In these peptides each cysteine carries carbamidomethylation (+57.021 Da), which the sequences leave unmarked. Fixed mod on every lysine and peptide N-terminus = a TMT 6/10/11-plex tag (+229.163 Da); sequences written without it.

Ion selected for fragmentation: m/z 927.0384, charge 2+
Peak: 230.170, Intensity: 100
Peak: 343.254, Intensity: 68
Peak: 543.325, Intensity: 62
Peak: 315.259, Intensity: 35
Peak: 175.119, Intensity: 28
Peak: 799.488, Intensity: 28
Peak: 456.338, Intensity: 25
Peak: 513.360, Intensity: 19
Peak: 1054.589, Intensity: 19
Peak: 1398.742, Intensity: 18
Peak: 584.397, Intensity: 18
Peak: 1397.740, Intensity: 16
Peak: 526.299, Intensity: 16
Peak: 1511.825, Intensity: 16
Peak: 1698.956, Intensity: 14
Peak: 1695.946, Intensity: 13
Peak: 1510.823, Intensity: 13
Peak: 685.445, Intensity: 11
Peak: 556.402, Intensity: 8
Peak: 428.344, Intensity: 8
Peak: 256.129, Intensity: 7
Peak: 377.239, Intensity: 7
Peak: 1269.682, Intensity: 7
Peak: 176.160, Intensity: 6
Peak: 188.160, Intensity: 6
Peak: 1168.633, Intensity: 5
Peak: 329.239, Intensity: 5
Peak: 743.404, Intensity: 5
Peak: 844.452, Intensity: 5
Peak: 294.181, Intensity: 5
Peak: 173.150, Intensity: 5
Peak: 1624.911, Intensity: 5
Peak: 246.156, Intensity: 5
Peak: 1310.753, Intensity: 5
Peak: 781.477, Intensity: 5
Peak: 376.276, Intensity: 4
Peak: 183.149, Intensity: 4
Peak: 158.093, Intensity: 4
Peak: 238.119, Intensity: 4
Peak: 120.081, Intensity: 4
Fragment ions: 175.12 y1 +R | 543.33 y5 | 743.40 y7 +AE | 844.45 y8 +T | 1054.59 y10 +PL | 1168.63 y11 +N | 1269.68 y12 +T | 1397.74 y14 +GA | 1510.82 y15 +I | 343.25 b1 +L | 456.34 b2 +I | 513.36 b3 +G | 584.40 b4 +A | 685.45 b5 +T | 799.49 b6 +N | 1310.75 b11 | 158.09 y1-NH3 | 526.30 y5-NH3 | 781.48 b6-H2O | 315.26 a1 | 428.34 a2 | 556.40 a4 | 238.12 int. PGT-H2O | 256.13 int. PGT | 230.17 tag ion | 1398.74 y14 isotope | 1511.83 y15 isotope
Assignment: LIGATNPLTAEPGTIR (confidence 99%)
Chemical formula: C79[13C]4H142N21[15N]O25
Matched intensity: 87%
Backbone bonds with an ion: 10 of 15
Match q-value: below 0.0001
Protein: Nucleoside diphosphate kinase (ndk, P50590)
Observed mass: 1852.062 Da

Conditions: Sample organism: Synechococcus elongatus PCC 7942 = FACHB-805. Experimental condition: strain: PCC 7942. Digest: trypsin. Acquired on Q Exactive HF.